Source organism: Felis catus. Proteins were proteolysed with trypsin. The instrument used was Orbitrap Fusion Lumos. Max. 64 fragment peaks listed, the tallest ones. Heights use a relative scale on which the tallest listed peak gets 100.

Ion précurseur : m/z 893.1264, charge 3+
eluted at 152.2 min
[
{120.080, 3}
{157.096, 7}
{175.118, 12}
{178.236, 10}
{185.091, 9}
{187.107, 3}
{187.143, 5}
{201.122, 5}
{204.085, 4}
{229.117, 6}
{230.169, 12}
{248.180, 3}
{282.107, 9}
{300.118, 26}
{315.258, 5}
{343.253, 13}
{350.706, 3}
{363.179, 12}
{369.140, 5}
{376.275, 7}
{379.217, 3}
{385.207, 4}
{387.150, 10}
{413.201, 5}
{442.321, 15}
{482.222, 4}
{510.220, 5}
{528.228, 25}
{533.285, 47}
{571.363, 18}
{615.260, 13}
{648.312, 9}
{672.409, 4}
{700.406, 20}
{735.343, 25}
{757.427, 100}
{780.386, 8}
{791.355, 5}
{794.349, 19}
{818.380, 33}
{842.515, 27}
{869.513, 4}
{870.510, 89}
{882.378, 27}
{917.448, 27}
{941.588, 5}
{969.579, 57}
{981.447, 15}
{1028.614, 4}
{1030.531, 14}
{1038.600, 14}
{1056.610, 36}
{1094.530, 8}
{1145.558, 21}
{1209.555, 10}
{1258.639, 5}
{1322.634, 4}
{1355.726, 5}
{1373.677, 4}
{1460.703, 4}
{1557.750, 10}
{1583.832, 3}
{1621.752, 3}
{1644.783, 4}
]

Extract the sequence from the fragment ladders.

Precursor record: m/z 893.1264 | charge 3+ | neutral mass 2676.357 Da.

From the C-terminus, the y series, with water plus one proton (19.018) as its origin:
y1 175.118: +156.100 = R
y3 363.179: +188.061 = a gap (could be G + M, or S + T, in either order)
y5 533.285: +170.106 = a gap (could be A + V, or G + L/I, in either order)
y6 648.312: +115.027 = D
y7 735.343: +87.031 = S
y8 882.378: +147.035 = M(+15.99)
y9 981.447: +99.069 = V
y10 1094.530: +113.083 = L/I
y11 1209.555: +115.025 = D
y12 1322.634: +113.079 = L/I
y(n) 1621.752: +299.118 = a gap (residues unknown)
The last y ion falls 1055.61 short of MH+, which corresponds to a gap (residues unknown)

b series (read from the N-terminus; start 1.007, a proton):
b1 343.253: +342.246 = L/I with the terminal +229.16
b2 442.321: +99.068 = V
b3 571.363: +129.042 = E
b4 700.406: +129.043 = E
b5 757.427: +57.021 = G
b6 870.510: +113.083 = L/I
b7 969.579: +99.069 = V
b8 1056.610: +87.031 = S
b(n) 1355.726: +299.116 = a gap (residues unknown)
b(n) 1583.832: +228.106 = a gap (could be D + L/I, or E + V, or M + P, in either order)

From these steps alone: (tmt)-LVEEGLVS[gap 299.116]LDLVM(ox)SD[gap 170.106][gap 188.061]R. Any L could be I.

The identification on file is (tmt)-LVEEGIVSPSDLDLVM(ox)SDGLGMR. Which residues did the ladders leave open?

Gap 299.116 -> PSD (299.112)
Gap 170.106 -> GL (170.106)
Gap 188.061 -> GM (188.062)
The whole peptide comes to 2676.355 Da, against 2676.357 measured.

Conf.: 99%
Explained peaks: b5 at 757.427 | b6 at 870.510 | b7 at 969.579 | y5 at 533.285 | b8 at 1056.610 | y8-CH4SO at 818.380 | a6 at 842.515 | y9-CH4SO at 917.448 | y8 at 882.378 | internal PSD at 300.118 | y7 at 735.343 | internal PSDLD at 528.228 | y11-CH4SO at 1145.558 | b4 at 700.406 | b3 at 571.363 | b2 at 442.321 | y9 at 981.447 | b8-H2O at 1038.600 | y10-CH4SO at 1030.531 | b1 at 343.253 | intact tag at 230.169 | y3 at 363.179 | y1 at 175.118 | internal SPSD at 387.150 | y11 at 1209.555 | y15-CH4SO at 1557.750 | internal SP at 185.091 | internal PSD-H2O at 282.107 | y6 at 648.312 | y10 at 1094.530 | internal SP-CO at 157.096 | internal VE at 229.117 | y12-CH4SO at 1258.639 | a7 at 941.588 | internal PSDL at 413.201 | a1 at 315.258 | internal VE-CO at 201.122 | b11 at 1355.726 | a4 at 672.409 | y14-CH4SO at 1460.703 | y16-CH4SO at 1644.783 | y13-CH4SO at 1373.677 | a8 at 1028.614 | y12 at 1322.634 | y9-H2O++ at 482.222 | internal VS at 187.107 | y15 at 1621.752 | b13 at 1583.832